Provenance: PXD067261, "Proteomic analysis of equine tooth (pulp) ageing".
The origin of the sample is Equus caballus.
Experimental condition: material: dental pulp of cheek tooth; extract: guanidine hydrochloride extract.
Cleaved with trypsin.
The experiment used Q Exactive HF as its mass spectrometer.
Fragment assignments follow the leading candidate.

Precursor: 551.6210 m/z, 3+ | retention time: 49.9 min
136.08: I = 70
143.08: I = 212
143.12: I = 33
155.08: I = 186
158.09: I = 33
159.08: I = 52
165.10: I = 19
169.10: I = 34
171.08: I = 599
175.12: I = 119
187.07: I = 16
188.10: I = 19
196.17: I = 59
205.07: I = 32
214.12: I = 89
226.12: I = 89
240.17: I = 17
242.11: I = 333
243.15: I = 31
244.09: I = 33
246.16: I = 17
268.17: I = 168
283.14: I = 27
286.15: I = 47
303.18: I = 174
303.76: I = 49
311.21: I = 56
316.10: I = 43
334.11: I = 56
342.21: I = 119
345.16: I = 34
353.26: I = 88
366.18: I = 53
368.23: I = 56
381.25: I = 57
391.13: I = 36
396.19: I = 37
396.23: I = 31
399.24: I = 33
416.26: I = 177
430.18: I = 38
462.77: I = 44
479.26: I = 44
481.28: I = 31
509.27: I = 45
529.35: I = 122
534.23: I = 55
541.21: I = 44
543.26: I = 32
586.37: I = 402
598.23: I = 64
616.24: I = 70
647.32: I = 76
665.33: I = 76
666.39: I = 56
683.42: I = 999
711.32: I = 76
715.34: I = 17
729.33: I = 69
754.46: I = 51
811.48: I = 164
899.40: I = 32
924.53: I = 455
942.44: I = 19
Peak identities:
int. P(ox)G-CO 143.08
int. GP 155.08
y1-NH3 158.09
a2 159.08
int. PA 169.10
int. P(ox)G 171.08
y1 175.12
b2 187.07
int. M(ox)G 205.07
int. GPA 226.12
int. P(ox)GA 242.11
y2 246.16
int. PGL 268.17
int. GPAG 283.14
y3-NH3 286.15
y3 303.18
b3-H2O 316.10
b3 334.11
y7(2+) 342.21
int. PGLI 381.25
b4 391.13
int. P(ox)GAPG 396.19
y4-NH3 399.24
y4 416.26
y10(2+) 462.77
int. PAGIP(ox)G 509.27
y5 529.35
b6-H2O 541.21
y6 586.37
b7-H2O 598.23
b7 616.24
b8-CH4SO 665.33
y7-NH3 666.39
y7 683.42
b8-H2O 711.32
b8 729.33
y8 754.46
y9 811.48
b10 899.40
y10 924.53
Interpretation: GEM(ox)GPAGIP(ox)GAPGLIGAR, probability 90%
PTMs: oxidation on M3 and oxidation on P9
Molecular formula: C70H117N21O23S
Monoisotopic mass: 1651.8352 Da
Mass error: +3.6 ppm
Cleavages seen: 14 of 17
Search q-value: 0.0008
Organism: Equus caballus
Order not shown by the fragments: G1-E2, P5-G7